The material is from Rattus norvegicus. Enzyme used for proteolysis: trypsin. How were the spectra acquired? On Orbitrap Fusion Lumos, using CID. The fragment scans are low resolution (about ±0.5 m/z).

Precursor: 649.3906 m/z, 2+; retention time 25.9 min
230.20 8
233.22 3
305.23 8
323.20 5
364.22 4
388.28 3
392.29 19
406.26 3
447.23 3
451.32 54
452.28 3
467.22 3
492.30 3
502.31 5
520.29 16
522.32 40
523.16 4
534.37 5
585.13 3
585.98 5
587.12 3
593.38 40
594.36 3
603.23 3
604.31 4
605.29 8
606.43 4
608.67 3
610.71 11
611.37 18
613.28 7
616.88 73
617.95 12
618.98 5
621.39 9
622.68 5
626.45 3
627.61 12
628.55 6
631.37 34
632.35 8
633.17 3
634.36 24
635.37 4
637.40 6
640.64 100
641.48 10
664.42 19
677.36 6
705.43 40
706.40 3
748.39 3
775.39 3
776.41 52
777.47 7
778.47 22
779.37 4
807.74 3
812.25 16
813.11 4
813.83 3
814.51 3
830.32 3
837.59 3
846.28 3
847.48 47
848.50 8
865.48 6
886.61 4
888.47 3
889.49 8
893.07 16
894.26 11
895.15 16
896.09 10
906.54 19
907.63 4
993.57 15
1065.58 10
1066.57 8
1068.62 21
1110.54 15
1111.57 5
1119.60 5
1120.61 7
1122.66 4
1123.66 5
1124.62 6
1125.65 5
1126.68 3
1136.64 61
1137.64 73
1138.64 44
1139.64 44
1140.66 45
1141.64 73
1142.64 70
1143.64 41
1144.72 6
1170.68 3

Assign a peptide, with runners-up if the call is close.
[TMTpro]-SQNAAAK[TMTpro]
Reliability: almost certain, 99%

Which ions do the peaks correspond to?
364.22 = a1, 392.29 = b1, 451.32 = y1, 452.28 = y1 isotope, 492.30 = a2, 502.31 = b2-H2O, 520.29 = b2, 522.32 = y2, 523.16 = y2 isotope, 593.38 = y3, 594.36 = y3 isotope, 634.36 = b3, 635.37 = b3 isotope, 640.64 = precursor-H2O 2+, 664.42 = y4, 677.36 = a4, 705.43 = b4, 706.40 = b4 isotope, 748.39 = a5, 776.41 = b5, 777.47 = b5 isotope, 778.47 = y5, 779.37 = y5 isotope, 847.48 = b6, 848.50 = b6 isotope, 889.49 = y6-NH3, 906.54 = y6, 907.63 = y6 isotope

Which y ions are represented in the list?
y1, y2, y3, y4, y5 and y6.

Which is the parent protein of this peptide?
Mitochondrial ribosomal protein S30 (Mrps30, A0A8I6AUY4), residues 17 to 23.